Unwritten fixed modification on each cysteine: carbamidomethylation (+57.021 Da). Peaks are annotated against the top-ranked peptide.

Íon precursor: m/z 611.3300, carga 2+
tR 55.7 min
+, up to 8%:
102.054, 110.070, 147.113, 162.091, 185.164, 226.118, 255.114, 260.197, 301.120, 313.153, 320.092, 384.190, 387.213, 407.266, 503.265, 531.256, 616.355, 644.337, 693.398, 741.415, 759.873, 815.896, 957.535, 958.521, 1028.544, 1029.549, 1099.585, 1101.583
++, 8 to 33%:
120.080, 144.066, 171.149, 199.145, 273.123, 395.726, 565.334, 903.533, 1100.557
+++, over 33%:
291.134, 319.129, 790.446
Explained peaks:
ion	m/z
y1	147.113
y2	260.197
y3	407.266
y5	565.334
y6	693.398
y7	790.446
y7(2+)	395.726
y8	903.533
b2	319.129
y7-17(2+)	387.213
b2-18	301.120
a1	144.066
a2	291.134
internal-PQ	226.118
internal-PQS	313.153
internal-PQSA	384.190
internal-PQSAF	531.256
internal-PQSAFL	644.337
imm. E	102.054
imm. F	120.080
Putative IDs: {"[+42.0106]-EFLPQSAFLK": "99%"}
PTMs: acetylation on the N-terminus | Theoretical neutral mass: 1220.6441 Da | Mass error: +1.1 ppm | From protein: Lysosomal acid lipase/cholesteryl ester hydrolase (LIPA, P38571) | Location: 232-241 | Observed mass: 1220.645 Da | Residues the ladder does not order: E1-F2, S6-A7

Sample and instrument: Sample origin: Homo sapiens. Protease for the digest: trypsin. MS2 fragmentation method: HCD.